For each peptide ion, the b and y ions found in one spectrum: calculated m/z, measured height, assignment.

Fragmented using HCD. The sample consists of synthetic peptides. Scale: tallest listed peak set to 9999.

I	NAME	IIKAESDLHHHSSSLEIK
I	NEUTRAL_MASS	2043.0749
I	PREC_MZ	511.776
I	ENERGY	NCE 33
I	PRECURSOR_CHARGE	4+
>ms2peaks
147.113|6728 y1
227.175|2088 b2
260.197|9999 y2
389.239|468 y3
392.204|350 y10³⁺
426.307|445 b4
429.898|1066 y11³⁺
450.743|2800 y8²⁺
497.251|865 y13³⁺
519.272|3310 y9²⁺
563.945|990 y15³⁺
587.802|1406 y10²⁺
589.356|1852 y5
595.636|319 b16³⁺
606.643|7187 y16³⁺
644.338|4228 y17³⁺
644.344|4228 y11²⁺
676.388|2328 y6
701.857|1415 y12²⁺
745.373|2971 y13²⁺
757.409|1246 b7
763.420|4560 y7
809.895|2474 y14²⁺
828.429|510 b15²⁺
845.413|8105 y15²⁺
900.479|4226 y8
1037.537|2054 y9

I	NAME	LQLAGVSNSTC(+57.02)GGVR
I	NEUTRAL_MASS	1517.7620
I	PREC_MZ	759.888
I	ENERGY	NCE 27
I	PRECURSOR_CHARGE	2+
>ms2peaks
175.119|263 y1
242.150|9857 b2
331.209|218 y3
355.234|3618 b3
388.230|490 y4
426.271|1205 b4
483.293|547 b5
548.261|433 y5
582.361|1119 b6
582.775|240 y12²⁺
639.317|2210 y13²⁺
649.309|709 y6
703.346|787 y14²⁺
736.341|1207 y7
850.384|2206 y8
937.416|9999 y9
1036.484|1742 y10
1093.505|8593 y11
1164.543|7465 y12
1277.627|6279 y13

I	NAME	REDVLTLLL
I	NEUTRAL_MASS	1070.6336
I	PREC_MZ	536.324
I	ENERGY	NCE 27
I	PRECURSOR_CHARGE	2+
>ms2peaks
132.102|2069 y1
245.186|2534 y2
357.693|677 b6²⁺
414.235|818 b7²⁺
613.330|476 b5
714.378|2920 b6
827.462|9999 b7
940.546|2376 b8

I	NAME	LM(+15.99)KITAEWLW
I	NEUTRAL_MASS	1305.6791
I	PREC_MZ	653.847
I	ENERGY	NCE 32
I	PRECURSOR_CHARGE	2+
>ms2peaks
205.097|9999 y1
261.127|1782 b2
318.181|4929 y2
389.222|1262 b3
495.260|2988 b8²⁺
502.306|1813 b4
551.802|888 b9²⁺
674.391|1077 b6
803.433|3283 b7
989.512|4672 b8
1102.597|1782 b9

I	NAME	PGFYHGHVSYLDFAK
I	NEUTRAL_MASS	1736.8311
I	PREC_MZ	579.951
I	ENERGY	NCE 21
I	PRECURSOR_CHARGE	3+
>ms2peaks
147.113|1981 y1
155.081|2209 b2
218.150|603 y2
302.150|1301 b3
365.218|4841 y3
398.680|8442 b7²⁺
448.214|9999 b8²⁺
465.213|370 b4
471.750|828 y8²⁺
480.245|881 y4
491.730|2907 b9²⁺
540.280|1616 y9²⁺
568.790|3576 y10²⁺
573.262|1662 b10²⁺
593.329|1465 y5
602.272|1395 b5
629.804|780 b11²⁺
637.320|2253 y11²⁺
659.294|679 b6
687.317|8300 b12²⁺
718.852|3217 y12²⁺
756.393|1932 y6
760.852|1850 b13²⁺
792.386|4565 y13²⁺
796.353|4128 b7
796.370|4128 b14²⁺
820.896|9101 y14²⁺
843.425|6952 y7
895.421|270 b8
942.493|2561 y8
1136.573|263 y10

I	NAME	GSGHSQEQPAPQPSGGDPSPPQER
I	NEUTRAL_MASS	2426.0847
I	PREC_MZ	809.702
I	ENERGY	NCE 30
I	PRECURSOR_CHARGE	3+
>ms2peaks
175.119|364 y1
304.162|160 y2
313.666|1261 y5²⁺
339.141|373 b4
342.141|137 b7²⁺
405.709|793 y7²⁺
406.170|842 b8²⁺
426.173|446 b5
454.696|1516 b9²⁺
463.222|104 y8²⁺
490.215|1671 b10²⁺
529.273|545 y4
538.741|341 b11²⁺
554.232|717 b6
563.760|55 y11²⁺
602.771|485 b12²⁺
612.286|5424 y12²⁺
626.326|2119 y5
651.297|154 b13²⁺
676.315|73 y13²⁺
683.274|1138 b7
694.813|58 b14²⁺
713.358|444 y6
724.842|3110 y14²⁺
760.360|147 y15²⁺
808.887|590 y16²⁺
810.410|9999 y7
811.333|3547 b8
908.386|463 b9
925.437|333 y8
979.423|5893 b10
982.459|395 y9
1039.480|1162 y10
1076.476|104 b11
1126.512|843 y11
1204.534|1910 b12
1223.565|6718 y12
1351.624|203 y13
1448.676|1345 y14
1519.714|69 y15
1617.689|119 b17

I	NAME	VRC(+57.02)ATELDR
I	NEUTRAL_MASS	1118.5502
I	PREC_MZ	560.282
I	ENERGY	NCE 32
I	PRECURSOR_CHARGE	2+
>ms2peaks
175.119|9999 y1
256.177|1256 b2
290.146|390 y2
359.171|129 b6²⁺
403.230|2173 y3
416.207|252 b3
432.698|357 y7²⁺
473.227|226 b8²⁺
487.245|437 b4
510.748|696 y8²⁺
532.273|551 y4
588.292|585 b5
633.320|1268 y5
704.357|1478 y6
717.335|3813 b6
830.419|1168 b7
864.388|4758 y7
945.446|8114 b8

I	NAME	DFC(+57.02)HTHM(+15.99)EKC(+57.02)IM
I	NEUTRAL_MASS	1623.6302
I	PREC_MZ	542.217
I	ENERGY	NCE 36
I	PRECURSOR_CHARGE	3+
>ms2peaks
150.058|9999 y1
263.103|2060 b2
263.142|1744 y2
399.653|1091 b6²⁺
423.133|619 b3
473.171|484 b7²⁺
482.706|296 y7²⁺
533.230|351 y8²⁺
537.692|396 b8²⁺
560.192|432 b4
601.740|1642 b9²⁺
601.759|1642 y9²⁺
661.240|430 b5
680.311|316 y5
681.755|2240 b10²⁺
681.775|2240 y10²⁺
738.297|330 b11²⁺
798.299|352 b6
827.346|262 y6
964.405|168 y7
1065.453|132 y8
1074.377|177 b8

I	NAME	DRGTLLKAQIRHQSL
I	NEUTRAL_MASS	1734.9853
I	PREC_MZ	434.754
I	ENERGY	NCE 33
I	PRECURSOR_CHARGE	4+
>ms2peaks
110.071|2649 imm H
132.102|5371 y1
215.606|175 b4²⁺
219.134|3178 y2
272.135|986 b2
347.193|319 y3
360.881|152 y9³⁺
377.222|152 y6²⁺
398.575|200 y10³⁺
418.254|1175 b11³⁺
428.256|1539 b8²⁺
430.204|6796 b4
441.251|260 y7²⁺
463.941|9355 b12³⁺
469.953|3845 y12³⁺
476.770|1958 y8²⁺
492.285|793 b9²⁺
506.627|4633 b13³⁺
535.638|2278 b14³⁺
540.817|4572 y9²⁺
543.289|9999 b5
597.359|1352 y10²⁺
626.878|1882 b11²⁺
640.353|735 y5
656.373|4489 b6
695.407|1319 b12²⁺
753.437|434 y6
784.468|460 b7
855.505|123 b8
881.495|440 y7
952.532|759 y8

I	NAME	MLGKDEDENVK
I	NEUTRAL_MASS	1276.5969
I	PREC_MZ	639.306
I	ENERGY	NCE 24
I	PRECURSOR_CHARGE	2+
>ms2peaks
147.113|1771 y1
245.132|2428 b2
489.267|2373 y4
516.719|1177 b9²⁺
517.243|9999 y9²⁺
545.275|1151 b5
573.786|4375 y10²⁺
789.345|1482 b7
848.363|5024 y7
1033.480|6347 y9
1131.499|1581 b10
1146.564|1305 y10

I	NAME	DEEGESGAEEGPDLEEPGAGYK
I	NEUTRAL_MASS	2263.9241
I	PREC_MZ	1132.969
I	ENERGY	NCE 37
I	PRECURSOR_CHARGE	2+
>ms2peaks
147.113|611 y1
245.077|2064 b2
310.176|571 y2
367.198|1246 y3
374.119|655 b3
431.141|547 b4
438.235|646 y4
495.256|824 y5
560.183|193 b5
592.309|9999 y6
647.216|93 b6
681.315|40 y13²⁺
721.352|991 y7
775.274|145 b8
850.394|538 y8
963.478|516 y9
1078.505|134 y10
1175.558|424 y11
1232.579|700 y12
1361.622|218 y13
1490.665|108 y14
1618.723|78 y16
1705.755|89 y17

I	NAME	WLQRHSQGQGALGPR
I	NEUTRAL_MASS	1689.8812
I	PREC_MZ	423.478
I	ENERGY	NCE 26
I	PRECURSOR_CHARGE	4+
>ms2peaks
136.589|214 y2²⁺
165.100|234 y3²⁺
175.119|888 y1
221.642|696 y4²⁺
272.172|1827 y2
300.171|166 b2
329.193|6957 y3
331.839|151 b8³⁺
369.860|48 y11³⁺
374.525|266 b9³⁺
393.532|380 b10³⁺
404.714|53 b6²⁺
417.211|60 b11³⁺
428.229|47 b3
442.277|6576 y4
468.744|511 b7²⁺
497.254|1031 b8²⁺
506.264|1196 b14³⁺
513.314|304 y5
561.284|1919 b9²⁺
570.336|542 y6
584.330|154 b4
589.794|9999 b10²⁺
625.313|4067 b11²⁺
681.855|47 b12²⁺
721.389|272 b5
808.421|166 b6
936.480|138 b7
993.501|119 b8

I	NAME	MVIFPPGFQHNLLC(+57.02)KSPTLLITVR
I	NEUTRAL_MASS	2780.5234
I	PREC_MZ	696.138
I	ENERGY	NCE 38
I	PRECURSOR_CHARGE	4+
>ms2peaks
175.119|3247 y1
231.116|9999 b2
344.200|2230 b3
375.235|1554 y3
456.797|1171 y8²⁺
488.319|1819 y4
601.403|1603 y5
691.358|862 b12²⁺
714.487|1385 y6
732.077|1328 y19³⁺
764.428|1948 y20³⁺
815.535|1584 y7
883.011|878 y15²⁺
912.588|8813 y8
999.620|5156 y9
1097.612|3349 y19²⁺
1127.715|1083 y10
1146.138|997 y20²⁺
1287.745|1806 y11

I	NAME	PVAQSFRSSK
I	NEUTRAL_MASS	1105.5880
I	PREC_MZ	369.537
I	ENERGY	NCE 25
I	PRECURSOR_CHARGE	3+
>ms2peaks
147.113|553 y1
197.128|1418 b2
234.145|150 y2
268.166|259 b3
321.177|146 y3
356.193|268 y6²⁺
393.716|166 b7²⁺
396.224|130 b4
420.222|1555 y7²⁺
437.233|149 b8²⁺
455.741|9999 y8²⁺
477.278|149 y4
480.749|381 b9²⁺
483.256|119 b5
505.275|5825 y9²⁺
624.346|433 y5
711.378|2441 y6
839.437|601 y7
910.474|356 y8